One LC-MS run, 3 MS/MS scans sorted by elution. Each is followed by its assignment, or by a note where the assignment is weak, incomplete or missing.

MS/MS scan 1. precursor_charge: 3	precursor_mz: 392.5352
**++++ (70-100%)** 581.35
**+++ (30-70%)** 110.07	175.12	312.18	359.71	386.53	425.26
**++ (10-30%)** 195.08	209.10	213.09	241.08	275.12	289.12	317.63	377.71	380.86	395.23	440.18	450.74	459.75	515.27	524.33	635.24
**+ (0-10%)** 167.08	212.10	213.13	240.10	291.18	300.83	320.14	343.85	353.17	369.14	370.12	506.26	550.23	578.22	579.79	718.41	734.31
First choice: QEEAHGVLHR (confidence 99%)
Peak assignments:
- 110.07: imm(H)
- 175.12: y1
- 209.10: internal AH
- 213.13: y3 2+
- 240.10: b2-H2O
- 241.08: b2-NH3
- 289.12: b5-H2O 2+
- 291.18: y5 2+
- 312.18: y2
- 317.63: b6-H2O 2+
- 359.71: y6 2+
- 369.14: b3-H2O
- 370.12: b3-NH3
- 386.53: p-H2O 3+
- 395.23: y7 2+
- 425.26: y3
- 440.18: b4-H2O
- 450.74: y8-H2O 2+
- 459.75: y8 2+
- 515.27: y9-H2O 2+
- 524.33: y4
- 578.22: b5-NH3
- 581.35: y5
- 635.24: b6-NH3
- 718.41: y6
- 734.31: b7-NH3

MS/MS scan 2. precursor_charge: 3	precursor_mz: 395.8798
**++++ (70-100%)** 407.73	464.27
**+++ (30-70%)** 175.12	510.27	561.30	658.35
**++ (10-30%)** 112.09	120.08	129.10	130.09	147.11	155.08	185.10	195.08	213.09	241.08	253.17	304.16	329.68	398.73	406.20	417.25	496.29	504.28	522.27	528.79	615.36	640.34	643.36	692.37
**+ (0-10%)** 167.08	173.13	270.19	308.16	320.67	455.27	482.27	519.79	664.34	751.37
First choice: EELRPGSLER (confidence 99%)
Peak assignments:
- 112.09: imm(R-NH3)
- 155.08: internal PG
- 175.12: y1
- 241.08: b2-H2O
- 270.19: internal LR
- 304.16: y2
- 320.67: y6-H2O 2+
- 329.68: y6 2+
- 398.73: y7-H2O 2+
- 407.73: y7 2+
- 417.25: y3
- 455.27: y8-H2O 2+
- 464.27: y8 2+
- 496.29: internal ELRP
- 504.28: y4
- 510.27: b4-H2O
- 519.79: y9-H2O 2+
- 528.79: y9 2+
- 561.30: y5
- 640.34: y6-H2O
- 658.35: y6
- 664.34: b6-H2O
- 751.37: b7-H2O

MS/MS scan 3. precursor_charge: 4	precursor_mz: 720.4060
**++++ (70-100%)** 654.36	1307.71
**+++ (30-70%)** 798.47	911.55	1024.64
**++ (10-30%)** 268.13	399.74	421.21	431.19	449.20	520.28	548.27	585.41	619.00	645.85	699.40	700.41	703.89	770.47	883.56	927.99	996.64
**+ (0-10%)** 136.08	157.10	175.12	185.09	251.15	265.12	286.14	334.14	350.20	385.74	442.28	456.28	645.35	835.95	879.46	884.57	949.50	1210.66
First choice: SRRVAQ[Deamidated]VIIPSTYVPGTTNHDIALLR (confidence 80%)
Peak assignments:
- 136.08: imm(Y)
- 157.10: internal PS-CO
- 175.12: y1
- 185.09: internal PS
- 265.12: internal TY
- 268.13: internal PST-H2O
- 286.14: internal PST
- 350.20: b6 2+
- 399.74: b7 2+
- 449.20: internal PSTY
- 456.28: b8 2+
- 548.27: internal PSTYV
- 585.41: y5
- 619.00: y17 3+
- 645.35: y12-H2O 2+
- 645.85: y12-NH3 2+
- 654.36: y12 2+
- 699.40: b6
- 703.89: y13 2+
- 798.47: b7
- 835.95: y15 2+
- 879.46: y16 2+
- 911.55: b8
- 927.99: y17 2+
- 996.64: a9
- 1024.64: b9
- 1210.66: y11
- 1307.71: y12

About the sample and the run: The biological material was derived from Homo sapiens. Fragmentation | HCD.